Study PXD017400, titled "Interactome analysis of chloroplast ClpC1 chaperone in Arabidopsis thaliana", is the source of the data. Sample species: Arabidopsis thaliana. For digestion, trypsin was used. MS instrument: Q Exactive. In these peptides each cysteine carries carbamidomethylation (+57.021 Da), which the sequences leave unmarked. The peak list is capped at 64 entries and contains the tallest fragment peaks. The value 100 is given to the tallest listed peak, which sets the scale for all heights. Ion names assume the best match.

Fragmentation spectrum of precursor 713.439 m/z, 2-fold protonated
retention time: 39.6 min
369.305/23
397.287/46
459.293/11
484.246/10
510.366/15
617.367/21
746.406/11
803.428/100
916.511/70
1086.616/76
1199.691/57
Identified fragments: 803.428 -> y9 | 1086.616 -> y12 | 916.511 -> y10 | 1199.691 -> y13 | 617.367 -> y7 | 510.366 -> b5 | 746.406 -> y8 | 459.293 -> y5
Peptide: ILLGLIGEGTGIAAK (firm, 99%)
Modified residues: none
Formula: C65H116N16O19
Calculated monoisotopic mass: 1424.8603 Da
Intensity explained: 82%
Termini: one end was not made by the enzyme